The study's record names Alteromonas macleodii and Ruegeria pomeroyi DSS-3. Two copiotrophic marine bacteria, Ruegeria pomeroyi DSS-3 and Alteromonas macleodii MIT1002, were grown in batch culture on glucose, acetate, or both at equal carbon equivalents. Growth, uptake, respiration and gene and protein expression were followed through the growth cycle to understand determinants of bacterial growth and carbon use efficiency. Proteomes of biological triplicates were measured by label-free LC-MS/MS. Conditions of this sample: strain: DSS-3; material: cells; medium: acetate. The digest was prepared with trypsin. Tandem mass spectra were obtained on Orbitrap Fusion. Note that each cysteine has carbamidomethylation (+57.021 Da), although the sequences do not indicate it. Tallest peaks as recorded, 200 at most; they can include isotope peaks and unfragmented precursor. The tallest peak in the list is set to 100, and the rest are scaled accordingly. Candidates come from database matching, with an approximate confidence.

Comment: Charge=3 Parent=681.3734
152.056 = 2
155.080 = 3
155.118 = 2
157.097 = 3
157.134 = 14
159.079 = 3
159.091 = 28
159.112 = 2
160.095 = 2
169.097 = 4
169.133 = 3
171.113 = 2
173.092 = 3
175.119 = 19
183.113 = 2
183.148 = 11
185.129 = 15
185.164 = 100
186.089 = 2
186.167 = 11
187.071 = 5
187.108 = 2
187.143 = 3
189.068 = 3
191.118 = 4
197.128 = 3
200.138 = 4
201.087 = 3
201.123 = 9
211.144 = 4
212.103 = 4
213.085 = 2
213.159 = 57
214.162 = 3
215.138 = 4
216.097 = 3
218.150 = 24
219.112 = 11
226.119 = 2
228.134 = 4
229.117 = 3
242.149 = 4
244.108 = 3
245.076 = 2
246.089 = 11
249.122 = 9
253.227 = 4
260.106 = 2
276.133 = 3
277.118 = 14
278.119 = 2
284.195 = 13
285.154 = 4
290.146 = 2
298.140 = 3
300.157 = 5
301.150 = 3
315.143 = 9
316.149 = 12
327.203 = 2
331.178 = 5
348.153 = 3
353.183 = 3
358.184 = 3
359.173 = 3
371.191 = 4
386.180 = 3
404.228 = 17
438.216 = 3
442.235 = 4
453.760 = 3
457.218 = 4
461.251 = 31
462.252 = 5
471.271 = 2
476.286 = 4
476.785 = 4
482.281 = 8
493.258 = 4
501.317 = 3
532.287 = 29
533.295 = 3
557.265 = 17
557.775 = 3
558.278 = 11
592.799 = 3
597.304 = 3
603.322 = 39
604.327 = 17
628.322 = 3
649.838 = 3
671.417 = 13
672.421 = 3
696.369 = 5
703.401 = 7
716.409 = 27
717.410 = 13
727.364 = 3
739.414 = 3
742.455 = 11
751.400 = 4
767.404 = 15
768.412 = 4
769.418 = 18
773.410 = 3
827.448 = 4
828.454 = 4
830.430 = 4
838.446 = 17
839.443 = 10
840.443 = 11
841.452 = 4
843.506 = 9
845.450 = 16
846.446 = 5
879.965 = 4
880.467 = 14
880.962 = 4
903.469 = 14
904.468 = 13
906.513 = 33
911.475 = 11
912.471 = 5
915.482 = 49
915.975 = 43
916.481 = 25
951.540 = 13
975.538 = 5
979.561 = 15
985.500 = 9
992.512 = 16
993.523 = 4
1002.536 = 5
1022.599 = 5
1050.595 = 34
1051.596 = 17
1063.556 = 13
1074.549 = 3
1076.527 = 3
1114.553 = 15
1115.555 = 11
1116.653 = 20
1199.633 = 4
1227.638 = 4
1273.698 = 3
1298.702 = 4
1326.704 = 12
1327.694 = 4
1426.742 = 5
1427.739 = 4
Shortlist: {"VIAVDRDPLAFELAAGWAK": "99%"}
Chemical formula: C95H148N24O26 | Monoisotopic mass: 2041.0997 Da | Error: -0.6 ppm | Bonds covered: 13 of 18 | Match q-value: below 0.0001
Fragment assignments: 157.134 (int. IA-28); 159.091 (immonium W); 160.095 (immonium W iso1); 171.113 (int. AV); 183.148 (int. PL-28); 185.129 (int. IA); 185.164 (a2); 186.167 (a2 iso1); 191.118 (int. AF-28); 200.138 (y2-18); 201.123 (y2-17); 211.144 (int. PL); 213.085 (int. DP); 213.159 (b2); 214.162 (b2 iso1); 218.150 (y2); 219.112 (int. AF); 244.108 (int. GW); 249.122 (int. FE-28); 277.118 (int. FE); 278.119 (int. FE iso1); 284.195 (b3); 315.143 (int. AGW); 348.153 (int. AFE); 386.180 (int. AAGW); 404.228 (y3); 461.251 (y4); 462.252 (y4 iso1); 532.287 (y5); 533.295 (y5 iso1); 603.322 (y6); 604.327 (y6 iso1); 716.409 (y7); 717.410 (y7 iso1); 769.418 (b7); 827.448 (y8-18); 828.454 (y8-18 iso1); 830.430 (y15(2+)); 845.450 (y8); 846.446 (y8 iso1); 879.965 (y16(2+)); 915.482 (y17(2+)); 915.975 (y17(2+) iso1); 916.481 (y17(2+) iso2); 979.561 (b9); 992.512 (y9); 993.523 (y9 iso1); 1022.599 (a10); 1050.595 (b10); 1051.596 (b10 iso1); 1063.556 (y10); 1273.698 (y12); 1298.702 (a12); 1326.704 (b12)